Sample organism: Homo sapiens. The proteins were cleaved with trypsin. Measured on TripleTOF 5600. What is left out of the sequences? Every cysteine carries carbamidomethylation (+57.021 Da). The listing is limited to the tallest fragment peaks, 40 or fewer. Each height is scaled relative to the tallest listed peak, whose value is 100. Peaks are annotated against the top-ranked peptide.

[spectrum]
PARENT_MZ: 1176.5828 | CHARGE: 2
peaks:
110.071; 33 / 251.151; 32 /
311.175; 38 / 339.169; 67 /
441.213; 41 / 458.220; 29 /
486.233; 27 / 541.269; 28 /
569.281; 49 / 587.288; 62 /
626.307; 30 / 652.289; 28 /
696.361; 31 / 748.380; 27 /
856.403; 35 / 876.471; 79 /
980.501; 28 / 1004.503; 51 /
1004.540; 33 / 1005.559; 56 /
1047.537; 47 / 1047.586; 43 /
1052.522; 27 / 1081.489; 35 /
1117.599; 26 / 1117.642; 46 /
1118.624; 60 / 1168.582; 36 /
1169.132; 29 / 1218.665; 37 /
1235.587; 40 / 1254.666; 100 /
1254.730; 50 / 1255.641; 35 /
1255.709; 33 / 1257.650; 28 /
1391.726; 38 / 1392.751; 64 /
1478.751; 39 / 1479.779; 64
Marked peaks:
mz,ion
110.071,immonium H
251.151,int(HL)
311.175,a3
339.169,b3
486.233,b4
569.281,b5-H2O
587.288,b5
696.361,y11(2+)
856.403,b7-H2O
876.471,y7
1004.540,y8
1081.489,b9-NH3
1117.599,y9
1254.666,y10
1391.726,y11
1478.751,y12
Candidate peptides:
1) [Gln->pyro-Glu]-QNLFTTWSHHLQQANIQFR (confidence 0.99)
Molecular formula: C107H154N32O29
Explained intensity: 43%
Backbone bonds with an ion: 9 of 18
Protein: Cytoplasmic dynein 1 heavy chain 1 (DYNC1H1, Q14204)
Precursor neutral mass: 2351.151 Da
Stretches of unproven order: Q1-L3, T6-W7, Q13-R19